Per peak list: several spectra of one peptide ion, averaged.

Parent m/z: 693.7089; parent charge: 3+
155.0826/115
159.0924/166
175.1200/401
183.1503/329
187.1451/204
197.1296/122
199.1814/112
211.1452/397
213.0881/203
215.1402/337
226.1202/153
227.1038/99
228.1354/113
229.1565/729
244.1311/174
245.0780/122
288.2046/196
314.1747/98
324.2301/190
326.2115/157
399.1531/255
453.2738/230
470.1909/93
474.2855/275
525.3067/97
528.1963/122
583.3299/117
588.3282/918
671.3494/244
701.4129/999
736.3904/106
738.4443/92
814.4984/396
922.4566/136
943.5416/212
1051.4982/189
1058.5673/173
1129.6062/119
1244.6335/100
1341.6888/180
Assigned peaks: 175.1200: y1+; 288.2046: y2+; 474.2855: y3+; 588.3282: y4+; 701.4129: y5+; 814.4984: y6+; 943.5416: y7+; 1058.5673: y8+; 1129.6062: y9+; 1244.6335: y10+; 1341.6888: y11+; 671.3494: y11++; 215.1402: b2+; 738.4443: b7+; 197.1296: b2-H2O+; 187.1451: a2+; 183.1503: PL-CO internal; 211.1452: PL internal; 213.0881: PD internal; 228.1354: LN internal; 245.0780: DE internal; 314.1747: LEA internal; 324.2301: PLL internal; 399.1531: PDAD internal; 453.2738: PLLE internal; 528.1963: PDADE internal; 159.0924: Imm-W
ID: LTPLLEAPDADELLNWLR
Posterior probability: 0.99
Formula: C95H151N23O29; Calculated monoisotopic mass: 2078.1048 Da; Matched intensity: 76%; Order not fixed by the main ion series: L1-T2, P3-A7

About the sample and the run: The sample derives from Escherichia coli. The fragments were produced by HCD.